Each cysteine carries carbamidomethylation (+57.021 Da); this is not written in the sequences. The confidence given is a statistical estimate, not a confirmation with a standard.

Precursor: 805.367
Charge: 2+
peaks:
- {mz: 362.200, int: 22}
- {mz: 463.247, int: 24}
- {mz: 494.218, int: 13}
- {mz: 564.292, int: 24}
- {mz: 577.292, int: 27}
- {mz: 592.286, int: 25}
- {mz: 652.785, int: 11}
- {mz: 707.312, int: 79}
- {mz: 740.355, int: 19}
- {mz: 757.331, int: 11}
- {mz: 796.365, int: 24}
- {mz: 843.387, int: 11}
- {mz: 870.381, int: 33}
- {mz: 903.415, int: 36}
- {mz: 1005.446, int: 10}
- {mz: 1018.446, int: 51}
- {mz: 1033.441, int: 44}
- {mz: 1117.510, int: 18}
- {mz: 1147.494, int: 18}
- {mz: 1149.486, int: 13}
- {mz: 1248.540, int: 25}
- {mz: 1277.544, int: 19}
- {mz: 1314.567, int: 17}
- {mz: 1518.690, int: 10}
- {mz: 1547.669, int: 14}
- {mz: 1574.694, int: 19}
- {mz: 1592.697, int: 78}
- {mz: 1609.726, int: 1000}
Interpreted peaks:
y3	362.200
y4	463.247
y5	577.292
y6	740.355
y7	903.415
y8	1018.446
y9	1117.510
y10	1277.544
b5	592.286
b6	707.312
b7	870.381
b8	1033.441
b9	1147.494
b10	1248.540
a5	564.292
a8	1005.446
p-H2O++	796.365
p	1609.726
Putative peptide: KGFCVDYYNTTNK
Assignment confidence: 0.99
PTMs: only the fixed ones
Molecular formula: C71H104N18O23S
Share of listed intensity explained: 88%
Backbone bonds with an ion: 8 of 12
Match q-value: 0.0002
Source protein: A-kinase anchor protein 3 (Akap3, O88987)
Taxon: Mus musculus

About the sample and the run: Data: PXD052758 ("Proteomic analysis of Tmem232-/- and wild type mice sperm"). The sample is from Mus musculus. Experimental condition: material: sperm from caudal epididymis; time: 8 weeks old; multiplexed genotypes: Tmem232 knockout and wild type. Proteins were cut into peptides with trypsin. Mass spectrometer: timsTOF Pro. These are deconvoluted peaks, so an ion of higher charge, the precursor included, can appear at its 1+ m/z.